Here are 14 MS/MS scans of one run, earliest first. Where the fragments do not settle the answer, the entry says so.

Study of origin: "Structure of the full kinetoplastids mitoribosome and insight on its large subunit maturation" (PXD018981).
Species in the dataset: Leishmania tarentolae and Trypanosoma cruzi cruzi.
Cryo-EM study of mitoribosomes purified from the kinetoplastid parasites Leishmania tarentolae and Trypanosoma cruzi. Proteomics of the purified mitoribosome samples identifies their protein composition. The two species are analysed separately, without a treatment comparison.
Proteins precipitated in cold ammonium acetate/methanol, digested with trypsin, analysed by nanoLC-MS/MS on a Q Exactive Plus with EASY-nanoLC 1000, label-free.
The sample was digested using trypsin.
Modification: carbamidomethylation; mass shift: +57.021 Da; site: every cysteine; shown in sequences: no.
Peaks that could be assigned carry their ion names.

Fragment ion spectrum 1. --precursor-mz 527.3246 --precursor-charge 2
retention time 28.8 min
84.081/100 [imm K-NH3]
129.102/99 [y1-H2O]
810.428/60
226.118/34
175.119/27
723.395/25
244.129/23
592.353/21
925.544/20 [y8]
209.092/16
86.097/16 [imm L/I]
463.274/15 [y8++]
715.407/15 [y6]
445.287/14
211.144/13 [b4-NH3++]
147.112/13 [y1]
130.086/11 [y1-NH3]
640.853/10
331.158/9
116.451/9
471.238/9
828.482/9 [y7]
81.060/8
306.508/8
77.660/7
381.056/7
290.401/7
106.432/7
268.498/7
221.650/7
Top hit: KPLVQNNIK
Match probability: 90%
Another precursor seems to contribute: DKSMFAAKR [z=2] - y1 = 175.119, b2 = 244.129, b3 = 331.158, y4 = 445.287, y5 = 592.353, y6 = 723.395, y7 = 810.428

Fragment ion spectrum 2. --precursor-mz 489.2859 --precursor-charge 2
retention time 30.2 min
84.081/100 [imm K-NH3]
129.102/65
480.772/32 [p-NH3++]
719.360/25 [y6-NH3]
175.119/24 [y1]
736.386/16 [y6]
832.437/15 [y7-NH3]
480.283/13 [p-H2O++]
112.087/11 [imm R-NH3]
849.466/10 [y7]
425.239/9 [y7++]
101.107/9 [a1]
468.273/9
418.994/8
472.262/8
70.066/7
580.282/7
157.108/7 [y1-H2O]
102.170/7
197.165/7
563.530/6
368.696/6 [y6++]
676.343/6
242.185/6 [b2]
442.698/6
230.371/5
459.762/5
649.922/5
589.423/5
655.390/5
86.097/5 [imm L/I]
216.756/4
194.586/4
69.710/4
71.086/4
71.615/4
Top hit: KLSGNRFR
Match probability: 50%
Lower-ranked matches: something else [50%]

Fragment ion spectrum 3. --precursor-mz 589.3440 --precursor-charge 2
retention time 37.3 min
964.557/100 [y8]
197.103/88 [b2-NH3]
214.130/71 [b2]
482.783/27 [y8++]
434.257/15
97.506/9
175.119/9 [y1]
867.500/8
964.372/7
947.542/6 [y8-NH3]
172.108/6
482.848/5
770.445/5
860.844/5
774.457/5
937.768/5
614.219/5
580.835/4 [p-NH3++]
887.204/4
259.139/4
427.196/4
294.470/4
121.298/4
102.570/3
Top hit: GRSVLQKFSR
Match probability: 30%
Lower-ranked matches: something else [70%]

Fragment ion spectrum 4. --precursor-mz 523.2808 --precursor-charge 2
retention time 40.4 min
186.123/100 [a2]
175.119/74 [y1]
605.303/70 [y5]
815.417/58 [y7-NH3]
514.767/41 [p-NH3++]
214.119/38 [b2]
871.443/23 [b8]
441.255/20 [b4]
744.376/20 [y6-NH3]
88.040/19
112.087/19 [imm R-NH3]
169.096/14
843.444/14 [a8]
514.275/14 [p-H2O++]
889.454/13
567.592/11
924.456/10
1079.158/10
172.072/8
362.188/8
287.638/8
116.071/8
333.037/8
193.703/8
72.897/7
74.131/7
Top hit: NVARPFGER
Match probability: 60%
Lower-ranked matches: something else [40%]

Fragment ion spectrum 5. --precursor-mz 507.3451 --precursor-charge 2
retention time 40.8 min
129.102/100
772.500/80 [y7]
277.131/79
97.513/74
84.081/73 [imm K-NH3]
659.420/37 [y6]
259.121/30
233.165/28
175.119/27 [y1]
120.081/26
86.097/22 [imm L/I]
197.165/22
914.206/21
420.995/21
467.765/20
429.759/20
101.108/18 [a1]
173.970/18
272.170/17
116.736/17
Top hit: KLLGTKVVR
Match probability: 90%

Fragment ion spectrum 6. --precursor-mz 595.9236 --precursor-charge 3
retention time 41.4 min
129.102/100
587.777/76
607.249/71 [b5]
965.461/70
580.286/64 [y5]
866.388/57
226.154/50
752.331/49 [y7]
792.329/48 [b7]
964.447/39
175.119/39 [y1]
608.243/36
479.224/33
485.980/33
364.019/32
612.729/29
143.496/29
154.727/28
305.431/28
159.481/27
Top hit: RDYGDQGNQGDYGGQR
Match probability: 90%

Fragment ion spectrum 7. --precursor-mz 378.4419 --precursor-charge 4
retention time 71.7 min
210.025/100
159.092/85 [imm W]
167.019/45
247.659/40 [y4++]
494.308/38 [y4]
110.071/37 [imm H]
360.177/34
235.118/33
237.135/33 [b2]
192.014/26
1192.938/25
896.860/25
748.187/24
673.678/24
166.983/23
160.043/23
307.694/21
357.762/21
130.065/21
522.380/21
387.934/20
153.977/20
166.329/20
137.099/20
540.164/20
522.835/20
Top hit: VHYTGWGTDPHLK
Match probability: 60%
Lower-ranked matches: something else [40%]

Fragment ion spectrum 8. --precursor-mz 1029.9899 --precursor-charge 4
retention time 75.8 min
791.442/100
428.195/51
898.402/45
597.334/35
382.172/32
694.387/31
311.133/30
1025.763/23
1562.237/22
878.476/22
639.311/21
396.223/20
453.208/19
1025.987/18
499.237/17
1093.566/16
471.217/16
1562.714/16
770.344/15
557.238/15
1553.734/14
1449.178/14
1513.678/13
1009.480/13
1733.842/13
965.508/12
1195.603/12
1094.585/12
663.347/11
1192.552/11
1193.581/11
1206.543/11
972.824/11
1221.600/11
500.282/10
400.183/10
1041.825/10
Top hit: no reliable match

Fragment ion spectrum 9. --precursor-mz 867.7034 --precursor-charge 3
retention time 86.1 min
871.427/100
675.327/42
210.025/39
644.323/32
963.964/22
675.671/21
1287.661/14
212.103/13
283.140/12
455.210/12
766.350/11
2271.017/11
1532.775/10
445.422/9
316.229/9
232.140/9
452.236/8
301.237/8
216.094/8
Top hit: no reliable match

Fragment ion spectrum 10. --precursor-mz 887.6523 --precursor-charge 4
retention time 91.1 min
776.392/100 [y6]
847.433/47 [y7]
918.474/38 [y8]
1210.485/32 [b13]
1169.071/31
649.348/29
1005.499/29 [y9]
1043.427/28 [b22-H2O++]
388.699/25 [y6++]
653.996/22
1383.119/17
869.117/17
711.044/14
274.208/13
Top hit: GHPSPSGADMDSAPPSSHAESTPVGGESAAPIDFER
Match probability: 60%
Lower-ranked matches: something else [40%]

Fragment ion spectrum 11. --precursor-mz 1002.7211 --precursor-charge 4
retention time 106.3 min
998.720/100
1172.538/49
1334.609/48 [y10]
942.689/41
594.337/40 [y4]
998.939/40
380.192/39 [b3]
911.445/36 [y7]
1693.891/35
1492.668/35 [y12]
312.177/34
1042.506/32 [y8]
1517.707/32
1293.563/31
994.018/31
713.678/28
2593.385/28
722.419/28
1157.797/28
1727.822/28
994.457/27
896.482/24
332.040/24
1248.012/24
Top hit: ELHQLLGRPHGFEANNTDGSNDISAYEMTTDQRYK
Match probability: 60%
Lower-ranked matches: something else [40%]

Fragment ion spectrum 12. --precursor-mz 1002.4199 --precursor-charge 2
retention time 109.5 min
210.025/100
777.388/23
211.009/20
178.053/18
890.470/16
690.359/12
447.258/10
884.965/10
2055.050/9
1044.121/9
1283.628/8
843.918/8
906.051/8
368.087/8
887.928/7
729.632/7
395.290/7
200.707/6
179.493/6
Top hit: no peptide assigned

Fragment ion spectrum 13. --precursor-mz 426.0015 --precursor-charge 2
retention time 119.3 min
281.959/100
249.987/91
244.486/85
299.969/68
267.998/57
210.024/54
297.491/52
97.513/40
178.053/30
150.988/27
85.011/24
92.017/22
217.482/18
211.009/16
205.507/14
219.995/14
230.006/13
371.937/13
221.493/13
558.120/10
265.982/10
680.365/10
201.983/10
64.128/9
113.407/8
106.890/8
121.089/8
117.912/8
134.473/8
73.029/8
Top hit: unidentified

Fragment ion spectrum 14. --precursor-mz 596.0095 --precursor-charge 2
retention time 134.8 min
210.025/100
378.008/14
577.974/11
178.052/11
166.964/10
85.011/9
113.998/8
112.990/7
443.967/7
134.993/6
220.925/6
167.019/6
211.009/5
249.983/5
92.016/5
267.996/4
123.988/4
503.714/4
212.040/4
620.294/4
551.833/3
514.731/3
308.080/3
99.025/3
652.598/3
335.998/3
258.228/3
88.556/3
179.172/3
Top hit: none found